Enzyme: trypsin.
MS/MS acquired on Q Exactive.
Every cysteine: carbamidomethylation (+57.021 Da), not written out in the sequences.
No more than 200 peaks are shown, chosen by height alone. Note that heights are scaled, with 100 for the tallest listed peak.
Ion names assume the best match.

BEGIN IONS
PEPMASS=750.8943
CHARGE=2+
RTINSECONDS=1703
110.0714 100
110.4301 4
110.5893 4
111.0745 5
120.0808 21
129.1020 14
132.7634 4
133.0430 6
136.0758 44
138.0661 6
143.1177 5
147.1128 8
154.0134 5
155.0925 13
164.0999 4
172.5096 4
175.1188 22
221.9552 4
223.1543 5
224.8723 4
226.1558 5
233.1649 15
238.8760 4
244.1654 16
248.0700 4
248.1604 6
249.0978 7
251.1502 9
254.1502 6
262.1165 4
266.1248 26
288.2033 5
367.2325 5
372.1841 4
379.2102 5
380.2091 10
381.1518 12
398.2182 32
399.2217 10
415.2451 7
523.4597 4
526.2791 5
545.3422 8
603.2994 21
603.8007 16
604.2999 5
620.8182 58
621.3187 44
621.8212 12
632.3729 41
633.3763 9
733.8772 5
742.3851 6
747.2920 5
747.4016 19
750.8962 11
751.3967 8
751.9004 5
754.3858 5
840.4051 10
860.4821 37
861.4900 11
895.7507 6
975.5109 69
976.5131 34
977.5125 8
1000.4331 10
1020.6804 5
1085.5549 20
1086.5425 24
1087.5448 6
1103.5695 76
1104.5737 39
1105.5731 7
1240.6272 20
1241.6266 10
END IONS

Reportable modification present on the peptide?
Modifications to report: none.

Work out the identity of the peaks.
y(1) = 175.1188, y(2) = 288.2033, y(5) = 545.3422, y(6) = 632.3729, y(7) = 747.4016, y(8) = 860.4821, y(9) = 975.5109, y(10) = 1103.5695, y(11) = 1240.6272, y(11)++ = 620.8182, b(3) = 398.2182, b(4) = 526.2791, b(6) = 754.3858, y(10)-H2O = 1085.5549, y(10)-NH3 = 1086.5425, b(3)-H2O = 380.2091, a(2) = 233.1649, prec-NH3++ = 742.3851, prec++ = 750.8962, internal-LH-CO = 223.1543, internal-LH = 251.1502, internal-HQ = 266.1248, internal-LHQ = 379.2102, internal-HQD = 381.1518, immonium H = 110.0714, immonium F = 120.0808, immonium H isotope = 111.0745, b(3) isotope = 399.2217, y(11)++ isotope = 621.3187, y(11)++ 2nd isotope = 621.8212, y(6) isotope = 633.3763, prec++ isotope = 751.3967, prec++ 2nd isotope = 751.9004, y(8) isotope = 861.4900, y(9) isotope = 976.5131, y(9) 2nd isotope = 977.5125, y(10)-NH3 isotope = 1087.5448, y(10) isotope = 1104.5737, y(10) 2nd isotope = 1105.5731, y(11) isotope = 1241.6266

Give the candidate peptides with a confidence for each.
FLHQDIDSSLGIR (99%)

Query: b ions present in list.
b3, b4 and b6.